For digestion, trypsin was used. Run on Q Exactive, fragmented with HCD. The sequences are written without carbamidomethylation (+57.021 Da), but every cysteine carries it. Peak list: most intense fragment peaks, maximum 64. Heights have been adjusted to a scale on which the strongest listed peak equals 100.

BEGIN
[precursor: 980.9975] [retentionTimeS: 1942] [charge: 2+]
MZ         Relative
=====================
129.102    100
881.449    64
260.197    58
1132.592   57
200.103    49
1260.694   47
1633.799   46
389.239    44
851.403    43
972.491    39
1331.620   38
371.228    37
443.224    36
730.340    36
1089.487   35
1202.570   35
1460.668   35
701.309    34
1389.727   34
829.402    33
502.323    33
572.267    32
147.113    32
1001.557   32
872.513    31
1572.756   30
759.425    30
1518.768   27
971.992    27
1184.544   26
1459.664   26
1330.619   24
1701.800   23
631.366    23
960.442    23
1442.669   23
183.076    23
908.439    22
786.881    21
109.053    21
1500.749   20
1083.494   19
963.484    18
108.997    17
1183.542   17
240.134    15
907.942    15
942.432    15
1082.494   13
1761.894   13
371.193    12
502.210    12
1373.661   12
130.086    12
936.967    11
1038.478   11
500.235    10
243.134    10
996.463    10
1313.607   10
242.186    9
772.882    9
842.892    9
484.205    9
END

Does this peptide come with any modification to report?
Yes. The peptide carries the following: deamidation on Q14.

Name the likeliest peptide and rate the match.
#1 AQKDEEKMEIQEIQ[+0.9840]LK (prob. 99%)

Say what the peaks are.
147.11 y1, 260.20 y2, 389.24 y3, 502.32 y4, 631.37 y5, 759.43 y6, 872.51 y7, 1001.56 y8, 1132.59 y9, 1260.69 y10, 1389.73 y11, 1518.77 y12, 1633.80 y13, 1761.89 y14, 881.45 y14(2+), 200.10 b2, 443.22 b4, 572.27 b5, 701.31 b6, 829.40 b7, 960.44 b8, 1089.49 b9, 1202.57 b10, 1330.62 b11, 1459.66 b12, 730.34 b12(2+), 1572.76 b13, 786.88 b13(2+), 1701.80 b14, 851.40 b14(2+), 907.94 b15(2+), 129.10 y1-H2O, 130.09 y1-NH3, 242.19 y2-H2O, 371.23 y3-H2O, 1500.75 y12-H2O, 936.97 y15-NH3(2+), 183.08 b2-NH3, 942.43 b8-H2O, 1313.61 b11-NH3, 842.89 b14-NH3(2+), 971.99 precursor-H2O(2+), 972.49 precursor-NH3(2+), 243.13 int. EI, 371.19 int. EIQ, 500.24 int. EIQE, 502.21 int. KDEE, 908.44 b15(2+)+i, 1331.62 b11+i, 1460.67 b12+i

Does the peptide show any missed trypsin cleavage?
missed=2; after K3 and K7.

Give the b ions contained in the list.
b2, b4, b5, b6, b7, b8, b9, b10, b11, b12, b13, b14 and b15.